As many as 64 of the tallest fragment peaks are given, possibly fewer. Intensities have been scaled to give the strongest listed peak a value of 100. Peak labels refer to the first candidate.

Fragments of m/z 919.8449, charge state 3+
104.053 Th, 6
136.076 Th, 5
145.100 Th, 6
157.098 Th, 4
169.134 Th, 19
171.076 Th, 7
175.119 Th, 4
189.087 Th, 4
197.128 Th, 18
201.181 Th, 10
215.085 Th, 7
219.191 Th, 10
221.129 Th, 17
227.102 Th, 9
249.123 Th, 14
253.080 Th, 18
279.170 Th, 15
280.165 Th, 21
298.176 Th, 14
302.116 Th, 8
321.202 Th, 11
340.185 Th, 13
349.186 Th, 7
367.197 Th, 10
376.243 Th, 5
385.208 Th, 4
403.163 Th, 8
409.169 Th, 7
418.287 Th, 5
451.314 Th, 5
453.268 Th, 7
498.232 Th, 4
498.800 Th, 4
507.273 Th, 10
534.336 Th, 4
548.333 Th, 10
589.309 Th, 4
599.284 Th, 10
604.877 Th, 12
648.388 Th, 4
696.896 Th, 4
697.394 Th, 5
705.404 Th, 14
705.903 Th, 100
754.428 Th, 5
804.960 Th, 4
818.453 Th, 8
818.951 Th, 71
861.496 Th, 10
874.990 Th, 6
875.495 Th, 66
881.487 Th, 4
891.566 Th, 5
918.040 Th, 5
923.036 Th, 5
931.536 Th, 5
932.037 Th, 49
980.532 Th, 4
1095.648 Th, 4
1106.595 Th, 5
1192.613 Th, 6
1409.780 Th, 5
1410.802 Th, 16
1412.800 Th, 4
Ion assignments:
279.170: y2+
507.273: b2+
498.800: b4++
548.333: b5++
604.877: b6++
648.388: b7++
1410.802: b8+
705.903: b8++
754.428: b9++
818.951: b10++
875.495: b11++
932.037: b12++
696.896: b8-H2O++
697.394: b8-NH3++
923.036: b12-H2O++
157.098: GV internal
169.134: PV-CO internal
171.076: TS-H2O internal
189.087: TS internal
197.128: PV internal
221.129: TF-CO internal
227.102: PE internal
249.123: TF internal
280.165: PVT-H2O internal
298.176: PVT internal
340.185: PEL internal
385.208: PVTS internal
453.268: PELL internal
104.053: immonium M
Likeliest peptide: (itraq8)-SDK(itraq8)GVISDPELLPVTSMTFL (0.99)
Mods: an iTRAQ 8-plex tag on the N-terminus and an iTRAQ 8-plex tag on K3
Calculated monoisotopic mass: 2756.5131 Da
Matched intensity: 69%
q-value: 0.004
Protein's organism: Penaeus vannamei
Observed mass: 2756.513 Da

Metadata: Sample organism: Penaeus vannamei. Recorded for this sample: material: hepatopancreas; treatment: white spot syndrome virus infection; time: 12 h post infection. Enzyme: trypsin. Source instrument: Q Exactive HF.